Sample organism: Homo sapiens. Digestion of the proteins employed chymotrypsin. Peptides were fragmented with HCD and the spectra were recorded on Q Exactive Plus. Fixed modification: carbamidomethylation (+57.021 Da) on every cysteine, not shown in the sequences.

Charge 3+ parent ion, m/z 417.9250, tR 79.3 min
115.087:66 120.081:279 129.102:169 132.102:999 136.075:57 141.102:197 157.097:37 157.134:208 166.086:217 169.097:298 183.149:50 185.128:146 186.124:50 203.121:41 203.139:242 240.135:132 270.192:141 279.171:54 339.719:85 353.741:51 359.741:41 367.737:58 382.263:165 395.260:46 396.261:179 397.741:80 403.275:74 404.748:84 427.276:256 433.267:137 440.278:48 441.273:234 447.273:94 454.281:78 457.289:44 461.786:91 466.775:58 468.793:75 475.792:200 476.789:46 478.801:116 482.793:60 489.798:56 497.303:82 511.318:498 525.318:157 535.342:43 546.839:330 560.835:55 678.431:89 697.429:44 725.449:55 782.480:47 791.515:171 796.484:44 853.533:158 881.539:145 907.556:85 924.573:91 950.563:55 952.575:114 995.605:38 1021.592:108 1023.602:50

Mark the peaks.
ion	m/z
y1 +L	132.102
y2 +A	203.139
b2 +RL	270.192
b6	725.449
b8 +GV	881.539
b8++	441.273
b9++ +P	489.798
b10++ +A	525.318
b11++ +A	560.835
y2-H2O	185.128
int PAA	240.135

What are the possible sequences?
RLPKMVGVPAAL, near certain, 99%